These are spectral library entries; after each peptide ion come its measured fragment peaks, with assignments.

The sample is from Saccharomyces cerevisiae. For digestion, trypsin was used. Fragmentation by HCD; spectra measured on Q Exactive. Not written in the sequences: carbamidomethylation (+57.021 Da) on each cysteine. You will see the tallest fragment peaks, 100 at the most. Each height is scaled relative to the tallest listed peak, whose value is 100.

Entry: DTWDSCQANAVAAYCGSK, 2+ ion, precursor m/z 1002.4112
147.112 6 y1
159.091 56 imm(W)
172.515 3
189.116 4
217.082 5 b2
285.085 5
291.166 33 y3
302.112 22 WD internal
302.477 6
376.126 6 SCQ internal
389.146 8 WDS internal
451.197 46 y4
573.494 7
614.258 76 y5
640.353 8
660.216 7
685.296 61 y6
749.340 6
750.927 7
751.425 8
756.335 100 y7
850.664 6
855.393 38 y8
918.484 8
926.436 28 y9
1040.476 43 y10
1111.520 51 y11
1112.500 11
1149.409 8 b10
1164.536 9
1184.615 12
1199.913 7
1239.574 19 y12
1240.596 7
1399.593 7 y13
1437.510 7
1486.639 10 y14
1501.727 9
Certainty: almost certain

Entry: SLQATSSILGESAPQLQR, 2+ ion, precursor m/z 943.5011
136.076 8
147.112 3
158.094 3 y1-NH3
172.108 4
173.128 6 a2
175.118 25 y1
180.354 4
185.165 22
187.143 6
197.128 8
200.104 4
201.123 6 b2
213.087 27
213.158 42
215.137 9
224.610 4
229.587 5
242.147 7
250.590 4
296.194 71 SIL-H2O internal
314.205 72 SIL internal
329.179 11 b3
341.179 5
369.178 6
370.176 6
376.145 10
383.219 7
400.216 6 b4
409.276 6
483.260 8 b5-H2O
501.273 7 b5
530.339 25
536.462 5
543.292 6
555.245 6
560.306 6
560.469 6
570.288 7 b6-H2O
583.389 5
624.334 22 y5-NH3
641.367 74 y5
681.827 5
712.407 22 y6
716.410 26
717.393 10
730.361 11
730.867 21
770.412 7 b8-H2O
795.470 22
799.440 33 y7
800.430 9
831.418 9
928.492 11 y8
958.535 9 b10
959.521 7
985.495 100 y9
987.523 21
1009.185 6
1084.567 78
1085.587 52
1086.567 6
1098.589 69 y10
1211.669 24 y11
1247.623 32
1298.711 24 y12
1299.688 10
1385.740 28 y13
1386.719 26
1459.720 100
1486.755 17
1487.789 10
1513.763 8
1557.832 7 y15
1558.824 8 y15 isotope
1674.854 7
1736.929 8
Certainty: almost certain